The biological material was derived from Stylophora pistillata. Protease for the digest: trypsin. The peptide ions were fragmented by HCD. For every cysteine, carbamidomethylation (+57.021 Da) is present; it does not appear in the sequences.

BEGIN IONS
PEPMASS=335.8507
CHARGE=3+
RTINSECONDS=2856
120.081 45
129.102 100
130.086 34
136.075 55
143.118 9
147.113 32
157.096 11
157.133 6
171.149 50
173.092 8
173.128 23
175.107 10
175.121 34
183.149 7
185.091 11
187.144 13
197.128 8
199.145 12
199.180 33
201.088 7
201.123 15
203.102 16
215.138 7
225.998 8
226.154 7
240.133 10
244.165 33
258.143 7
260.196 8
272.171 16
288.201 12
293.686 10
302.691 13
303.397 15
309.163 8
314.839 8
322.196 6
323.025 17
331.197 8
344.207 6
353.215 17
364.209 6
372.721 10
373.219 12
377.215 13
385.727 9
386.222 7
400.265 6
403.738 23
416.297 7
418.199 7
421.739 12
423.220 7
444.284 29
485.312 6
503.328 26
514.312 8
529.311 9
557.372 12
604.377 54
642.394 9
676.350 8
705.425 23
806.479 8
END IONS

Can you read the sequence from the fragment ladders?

The precursor's neutral mass is 1004.530 Da, given m/z 335.8507 and charge 3+.

We read the y series from the C-terminus, starting from water plus a proton (19.018):
y1 175.121: +156.103 = R
y2 272.171: +97.050 = P
y3 400.265: +128.094 = K
y4 529.311: +129.046 = E
y5 642.394: +113.083 = L/I
MH+ minus the last y ion: 363.14 = a gap of unknown composition

Together the steps give (363.14 Da)LEKPR, with each open stretch written as its mass. L is written for L/I.

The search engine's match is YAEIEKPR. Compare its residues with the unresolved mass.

363.14 = YAE (calculated 363.143)
Whole peptide: calculated 1004.529 Da, measured 1004.530.

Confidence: 99%
Fragment ions: 136.08: Imm-Y, 175.12: y1, 272.17: y2, 377.22: y6-H2O^2+, 386.22: y6^2+, 400.27: y3, 421.74: y7^2+, 529.31: y4, 642.39: y5
Apparently also in the isolation window: VVTTTSIKR, charge 3, m/z 335.54; its peaks: 199.15: b2, 416.30: y3, 503.33: y4, 604.38: y5, 705.43: y6, 806.48: y7